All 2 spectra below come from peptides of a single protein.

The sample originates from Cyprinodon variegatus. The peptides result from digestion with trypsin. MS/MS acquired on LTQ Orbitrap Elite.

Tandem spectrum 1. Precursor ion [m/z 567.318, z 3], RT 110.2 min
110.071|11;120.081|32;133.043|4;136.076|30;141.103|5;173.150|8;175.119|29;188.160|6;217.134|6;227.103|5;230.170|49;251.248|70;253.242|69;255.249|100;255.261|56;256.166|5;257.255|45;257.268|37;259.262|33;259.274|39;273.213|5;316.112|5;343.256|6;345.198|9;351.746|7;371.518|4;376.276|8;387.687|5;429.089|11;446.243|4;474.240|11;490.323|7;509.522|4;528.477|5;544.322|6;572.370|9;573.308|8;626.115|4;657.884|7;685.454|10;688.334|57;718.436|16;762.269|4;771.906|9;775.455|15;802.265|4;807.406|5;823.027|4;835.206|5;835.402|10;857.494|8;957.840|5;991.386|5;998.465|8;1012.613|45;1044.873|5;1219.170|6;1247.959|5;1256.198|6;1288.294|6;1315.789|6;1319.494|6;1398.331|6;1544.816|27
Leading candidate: (+229.16)-DEVDFYLGK(+229.16)R [0.99]
Explained peaks: 175.119 (y1) | 351.746 (y4(2+)) | 1012.613 (y6) | 345.198 (b1) | 474.240 (b2) | 573.308 (b3) | 688.334 (b4) | 835.402 (b5) | 998.465 (b6) | 572.370 (y3-NH3) | 685.454 (y4-NH3) | 446.243 (a2) | 807.406 (a5) | 120.081 (immonium F) | 136.076 (immonium Y) | 230.170 (intact tag)

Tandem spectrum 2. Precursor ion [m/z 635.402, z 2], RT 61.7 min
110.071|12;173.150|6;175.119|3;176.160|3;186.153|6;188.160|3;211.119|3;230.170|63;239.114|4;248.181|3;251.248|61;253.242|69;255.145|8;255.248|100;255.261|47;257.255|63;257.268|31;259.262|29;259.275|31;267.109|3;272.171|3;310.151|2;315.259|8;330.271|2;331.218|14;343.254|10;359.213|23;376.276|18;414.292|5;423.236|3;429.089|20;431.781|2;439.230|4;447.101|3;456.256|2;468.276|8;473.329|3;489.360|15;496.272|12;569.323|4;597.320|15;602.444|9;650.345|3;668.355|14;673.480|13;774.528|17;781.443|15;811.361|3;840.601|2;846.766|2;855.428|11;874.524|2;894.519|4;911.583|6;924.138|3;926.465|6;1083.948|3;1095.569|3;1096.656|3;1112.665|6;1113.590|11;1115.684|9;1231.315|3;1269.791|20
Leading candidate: (+229.16)-EHTALLK(+229.16) [0.99]
Explained peaks: 376.276 (y1) | 489.360 (y2) | 602.444 (y3) | 673.480 (y4) | 774.528 (y5) | 911.583 (y6) | 359.213 (b1) | 496.272 (b2) | 597.320 (b3) | 668.355 (b4) | 781.443 (b5) | 894.519 (b6) | 650.345 (b4-H2O) | 331.218 (a1) | 468.276 (a2) | 569.323 (a3) | 1269.791 (precursor) | 310.151 (internal HTA) | 423.236 (internal HTAL) | 110.071 (immonium H) | 230.170 (intact tag)

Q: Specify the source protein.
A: Large ribosomal subunit protein eL33 (A0A3Q2G7M4).

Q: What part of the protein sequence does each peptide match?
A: EHTALLK (23-29), DEVDFYLGKR (37-46).

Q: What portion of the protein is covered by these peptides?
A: Covered residues: 17/110 (15%).